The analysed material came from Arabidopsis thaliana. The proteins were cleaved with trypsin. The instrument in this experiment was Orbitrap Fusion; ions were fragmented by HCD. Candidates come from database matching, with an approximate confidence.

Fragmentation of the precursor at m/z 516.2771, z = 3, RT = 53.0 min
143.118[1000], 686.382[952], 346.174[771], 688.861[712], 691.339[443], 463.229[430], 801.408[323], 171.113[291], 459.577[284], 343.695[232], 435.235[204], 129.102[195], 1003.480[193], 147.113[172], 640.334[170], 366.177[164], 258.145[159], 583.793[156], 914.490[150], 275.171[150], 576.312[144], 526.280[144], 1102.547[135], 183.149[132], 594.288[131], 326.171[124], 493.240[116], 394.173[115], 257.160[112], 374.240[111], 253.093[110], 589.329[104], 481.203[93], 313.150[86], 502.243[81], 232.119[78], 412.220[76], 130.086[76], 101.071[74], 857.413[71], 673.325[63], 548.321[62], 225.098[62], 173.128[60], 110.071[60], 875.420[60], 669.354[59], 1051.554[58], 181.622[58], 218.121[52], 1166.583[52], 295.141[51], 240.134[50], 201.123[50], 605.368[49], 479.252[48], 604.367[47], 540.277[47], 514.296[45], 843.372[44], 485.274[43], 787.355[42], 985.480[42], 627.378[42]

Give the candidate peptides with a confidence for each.
AVPLDHIDPSQVQK (confidence 99%)

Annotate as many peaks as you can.
imm Q 101.071
imm H 110.071
y1-H2O 129.102
y1-NH3 130.086
a2 143.118
y1 147.113
b2 171.113
int(DH-CO) 225.098
int(DH) 253.093
y2-H2O 257.160
y2-NH3 258.145
y2 275.171
int(PSQ-H2O) 295.141
int(PSQ) 313.150
int(PLD) 326.171
y6(2+) 343.695
int(LDH) 366.177
y3 374.240
int(PSQV) 412.220
y12(3+) 459.577
int(PLDH) 463.229
int(DHID) 481.203
y4-NH3 485.274
y9(2+) 526.280
int(PSQVQ) 540.277
int(PLDHI) 576.312
y10(2+) 583.793
y5 589.329
y11(2+) 640.334
y6-NH3 669.354
y6 686.382
y12(2+) 688.861
int(PLDHID) 691.339
y7 801.408
y8 914.490
y9 1051.554
y10 1166.583